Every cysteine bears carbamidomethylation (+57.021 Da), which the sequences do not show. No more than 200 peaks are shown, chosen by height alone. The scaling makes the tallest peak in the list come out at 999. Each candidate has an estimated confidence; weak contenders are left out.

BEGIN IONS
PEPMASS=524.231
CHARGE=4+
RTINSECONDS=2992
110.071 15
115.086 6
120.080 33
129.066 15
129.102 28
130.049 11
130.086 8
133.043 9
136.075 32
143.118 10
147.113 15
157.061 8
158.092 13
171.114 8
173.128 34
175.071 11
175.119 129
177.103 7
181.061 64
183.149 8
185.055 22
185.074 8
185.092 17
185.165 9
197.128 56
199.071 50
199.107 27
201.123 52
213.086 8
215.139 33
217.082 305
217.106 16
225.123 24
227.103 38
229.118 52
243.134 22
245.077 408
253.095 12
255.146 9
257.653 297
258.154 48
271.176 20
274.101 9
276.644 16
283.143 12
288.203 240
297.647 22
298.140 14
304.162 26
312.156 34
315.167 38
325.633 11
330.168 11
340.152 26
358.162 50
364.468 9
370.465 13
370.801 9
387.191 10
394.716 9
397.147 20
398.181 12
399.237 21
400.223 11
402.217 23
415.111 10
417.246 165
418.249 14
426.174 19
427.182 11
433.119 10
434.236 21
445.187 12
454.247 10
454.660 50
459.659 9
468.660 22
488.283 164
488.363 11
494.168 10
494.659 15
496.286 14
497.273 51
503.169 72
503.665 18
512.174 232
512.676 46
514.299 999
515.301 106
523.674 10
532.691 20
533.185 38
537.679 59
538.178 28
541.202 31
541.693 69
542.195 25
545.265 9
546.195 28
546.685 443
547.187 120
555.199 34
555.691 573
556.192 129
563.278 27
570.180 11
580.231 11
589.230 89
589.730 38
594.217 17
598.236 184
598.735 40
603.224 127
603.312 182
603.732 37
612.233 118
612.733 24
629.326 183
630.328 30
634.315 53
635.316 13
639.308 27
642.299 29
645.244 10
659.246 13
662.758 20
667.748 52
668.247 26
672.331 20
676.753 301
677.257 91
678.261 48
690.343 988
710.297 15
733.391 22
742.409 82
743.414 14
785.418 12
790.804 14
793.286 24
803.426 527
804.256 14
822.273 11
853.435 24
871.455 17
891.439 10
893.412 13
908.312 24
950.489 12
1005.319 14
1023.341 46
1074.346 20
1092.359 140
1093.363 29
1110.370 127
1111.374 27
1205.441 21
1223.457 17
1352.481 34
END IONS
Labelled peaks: y1 +R at 175.119 | y2 +L at 288.203 | y3 +E at 417.246 | y4 +P at 514.299 | y4++ at 257.653 | y5 +D at 629.326 | y5++ at 315.167 | y6 +I at 742.409 | y7 +E at 871.455 | b2 +SS at 175.071 | b4 +NH at 426.174 | b5 +N(deam) at 541.202 | b7 +HD at 793.286 | b7++ at 397.147 | b8 +D at 908.312 | b8++ at 454.660 | b9 +D at 1023.341 | b9++ at 512.174 | b10 +S at 1110.370 | b10++ at 555.691 | b11 +I at 1223.457 | b11++ at 612.233 | b12++ +E at 676.753 | b14++ +ID at 790.804 | y1-NH3 at 158.092 | y2-NH3 at 271.176 | y3-H2O at 399.237 | y3-NH3 at 400.223 | y4-H2O at 496.286 | y4-NH3 at 497.273 | y7-H2O at 853.435 | b2-H2O at 157.061 | b9-H2O++ at 503.169 | b10-H2O at 1092.359 | b10-H2O++ at 546.685 | b11-H2O at 1205.441 | b11-H2O++ at 603.224 | b12-H2O++ at 667.748 | a4 at 398.181 | SI-CO internal at 173.128 | DP-CO internal at 185.092 | PE-CO internal at 199.107 | SI internal at 201.123 | DP internal at 213.086 | IE-CO internal at 215.139 | IE-H2O internal at 225.123 | PE internal at 227.103 | ID internal at 229.118 | IE internal at 243.134 | HN(deam) internal at 253.095 | SIE-H2O internal at 312.156 | SIE internal at 330.168 | EID-H2O internal at 340.152 | EID internal at 358.162 | DDDS internal at 433.119 | imm H at 110.071 | y4++ iso1 at 258.154 | y3 iso1 at 418.249 | b4 iso1 at 427.182 | b9++ iso1 at 512.676 | y4 iso1 at 515.301 | b10-H2O++ iso1 at 547.187 | b10++ iso1 at 556.192 | b11-H2O++ iso1 at 603.732 | b11++ iso1 at 612.733 | y5 iso1 at 630.328 | b12-H2O++ iso1 at 668.247 | b12++ iso1 at 677.257 | y6 iso1 at 743.414 | b10-H2O iso1 at 1093.363 | b10 iso1 at 1111.374
Likeliest peptide: SSNHN(deam)HDDDSIEIDPELR - 0.90 or SSN(deam)HNHDDDSIEIDPELR - 0.10
Positional isomers that this scan does not fully resolve.
Modified residues: deamidation on N5; Elemental formula: C84H128N26O37; Intensity explained: 57%; Cleavages seen: 14 of 17; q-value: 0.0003; Source protein: Uncharacterized protein (KIW84_076220, A0A9D4VXI3); Location: 48-65; Neutral mass: 2092.895 Da

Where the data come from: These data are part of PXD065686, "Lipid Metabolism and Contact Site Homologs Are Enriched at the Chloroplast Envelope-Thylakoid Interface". Sample origin: Lathyrus oleraceus. Sample conditions: material: chloroplast membrane fraction; extract: sucrose gradient membrane fraction, in-gel tryptic digest. Digestion: trypsin. Note that the instrument was Orbitrap Eclipse.